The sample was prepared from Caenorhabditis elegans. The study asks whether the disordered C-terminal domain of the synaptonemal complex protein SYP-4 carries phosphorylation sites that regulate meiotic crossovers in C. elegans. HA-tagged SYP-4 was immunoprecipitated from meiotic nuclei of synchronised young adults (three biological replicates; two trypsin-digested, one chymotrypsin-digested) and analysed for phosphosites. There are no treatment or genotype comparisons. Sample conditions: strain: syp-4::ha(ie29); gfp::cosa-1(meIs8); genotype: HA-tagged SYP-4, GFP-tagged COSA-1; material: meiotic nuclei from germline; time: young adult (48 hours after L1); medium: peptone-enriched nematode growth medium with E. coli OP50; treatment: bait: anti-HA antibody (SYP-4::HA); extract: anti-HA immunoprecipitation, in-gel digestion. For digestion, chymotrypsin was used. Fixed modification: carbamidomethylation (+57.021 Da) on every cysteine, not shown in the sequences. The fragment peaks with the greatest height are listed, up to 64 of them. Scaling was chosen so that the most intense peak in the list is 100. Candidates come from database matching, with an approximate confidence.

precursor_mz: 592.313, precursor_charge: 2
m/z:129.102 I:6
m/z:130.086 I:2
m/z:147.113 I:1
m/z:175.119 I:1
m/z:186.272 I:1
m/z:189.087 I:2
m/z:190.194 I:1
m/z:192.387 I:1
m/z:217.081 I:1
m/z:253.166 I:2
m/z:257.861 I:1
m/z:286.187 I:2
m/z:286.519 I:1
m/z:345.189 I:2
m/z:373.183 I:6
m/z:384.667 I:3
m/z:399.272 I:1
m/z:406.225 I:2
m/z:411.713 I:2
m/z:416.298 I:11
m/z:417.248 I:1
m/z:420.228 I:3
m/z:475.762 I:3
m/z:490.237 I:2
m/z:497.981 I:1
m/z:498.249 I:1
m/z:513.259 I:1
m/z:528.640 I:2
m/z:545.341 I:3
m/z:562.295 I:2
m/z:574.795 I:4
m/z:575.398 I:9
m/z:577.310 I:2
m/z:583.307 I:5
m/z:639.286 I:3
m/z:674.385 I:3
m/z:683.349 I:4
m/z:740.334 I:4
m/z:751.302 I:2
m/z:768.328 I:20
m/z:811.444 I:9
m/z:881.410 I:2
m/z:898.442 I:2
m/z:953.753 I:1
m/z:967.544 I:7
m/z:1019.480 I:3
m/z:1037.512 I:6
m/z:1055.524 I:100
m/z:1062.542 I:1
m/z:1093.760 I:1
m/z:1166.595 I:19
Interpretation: SERHEEIRK (firm)
Modified residues: none; Monoisotopic mass: 1182.6105 Da; Intensity explained: 38%; Protein match: Large ribosomal subunit protein eL8 (rpl-7A, Q966C6); Location: 228-236; Protein's organism: Caenorhabditis elegans; Cleavage: one end was not made by the enzyme; Order not shown by the fragments: S1-E2
Peaks accounted for:
y1-H2O: 129.102
y1-NH3: 130.086
y1: 147.113
a2: 189.087
b2: 217.081
y2-NH3: 286.187
a3: 345.189
b3: 373.183
b6++: 384.667
y3-NH3: 399.272
y6++: 406.225
y3: 416.298
y7-NH3++: 475.762
y4: 545.341
parent-H2O++: 583.307
b5: 639.286
y5: 674.385
a6: 740.334
b6-NH3: 751.302
b6: 768.328
y6: 811.444
b7: 881.410
y7: 967.544
b8: 1037.512